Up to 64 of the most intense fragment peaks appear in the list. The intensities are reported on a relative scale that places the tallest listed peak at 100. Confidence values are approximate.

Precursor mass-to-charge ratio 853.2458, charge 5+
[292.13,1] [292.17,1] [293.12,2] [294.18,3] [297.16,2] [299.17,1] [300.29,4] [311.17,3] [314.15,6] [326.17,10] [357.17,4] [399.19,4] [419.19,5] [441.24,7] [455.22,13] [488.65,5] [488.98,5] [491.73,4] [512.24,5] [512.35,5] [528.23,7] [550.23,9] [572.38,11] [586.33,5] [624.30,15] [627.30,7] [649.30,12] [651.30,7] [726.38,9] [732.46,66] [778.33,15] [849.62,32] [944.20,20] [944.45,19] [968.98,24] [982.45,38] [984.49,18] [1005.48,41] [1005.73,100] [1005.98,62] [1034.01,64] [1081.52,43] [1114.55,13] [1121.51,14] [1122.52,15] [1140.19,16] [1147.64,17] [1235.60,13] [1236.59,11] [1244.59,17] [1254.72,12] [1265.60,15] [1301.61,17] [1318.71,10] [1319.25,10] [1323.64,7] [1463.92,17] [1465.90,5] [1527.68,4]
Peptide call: KYYPTAEEVYGPEVETIVQEEDTQPLTEPIIKPVKTK (90%)
Calculated mass: 4261.1934 Da
Backbone bonds with an ion: 11 of 36
Organism: Mus musculus
Neutral mass: 4261.193 Da
Assigned peaks:
732.46 → y13++
1081.52 → b9
982.45 → b8
1244.59 → b10
1301.61 → b11
1463.92 → y13
455.22 → b3
572.38 → y5
1318.71 → y23++
326.17 → int. PEV
528.23 → int. PTAEE
627.30 → int. PTAEEV
651.30 → b11++
441.24 → int. PLTE
488.98 → y13+++ 13C
512.35 → y9++
488.65 → y13+++
491.73 → b8++
1527.68 → b13
357.17 → int. VQE
399.19 → int. PTAE
292.17 → b2

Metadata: The sample was obtained from Mus musculus. Recorded for this sample: material: nuclear extract; extract: GFP-trap immunoprecipitate. Proteolysis: trypsin. Fragmentation was carried out by HCD, with Q Exactive HF-X as the instrument.